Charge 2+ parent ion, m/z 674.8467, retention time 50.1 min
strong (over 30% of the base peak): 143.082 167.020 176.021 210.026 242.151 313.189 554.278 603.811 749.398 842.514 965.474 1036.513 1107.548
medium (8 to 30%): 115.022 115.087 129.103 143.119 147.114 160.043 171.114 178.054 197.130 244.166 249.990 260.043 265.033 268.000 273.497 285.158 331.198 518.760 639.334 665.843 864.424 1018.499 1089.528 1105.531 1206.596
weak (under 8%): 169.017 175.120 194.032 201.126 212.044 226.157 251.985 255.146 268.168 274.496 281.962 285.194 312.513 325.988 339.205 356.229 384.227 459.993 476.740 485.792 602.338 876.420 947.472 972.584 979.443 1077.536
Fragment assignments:
- 147.114: y1 +K
- 244.166: y2 +P
- 331.198: y3 +S
- 749.398: y6 +FRD
- 864.424: y7 +D
- 965.474: y8 +T
- 1036.513: y9 +A
- 518.760: y9(2+)
- 1107.548: y10 +A
- 554.278: y10(2+)
- 603.811: y11(2+) +V
- 639.334: y12(2+) +A
- 143.082: b2 +AA
- 242.151: b3 +V
- 313.189: b4 +A
- 384.227: b5 +A
- 1018.499: b10
- 1105.531: b11 +S
- 129.103: y1-H2O
- 226.157: y2-H2O
- 1089.528: y10-H2O
- 115.087: a2
- 285.194: a4
- 356.229: a5
- 1077.536: a11
- 665.843: p-H2O(2+)
- 143.119: int AV-CO
- 171.114: int AV
Sequences that fit:
1. AAVAATDFRDSPK (confident, 99%)
Formula: C58H93N17O20; Theoretical neutral mass: 1347.6783 Da; Intensity explained: 60%; Cleavages seen: 10 of 12; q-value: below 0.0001; Order taken from the database: F8-D10

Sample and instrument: Enzyme used for proteolysis: trypsin. Spectra from Q Exactive.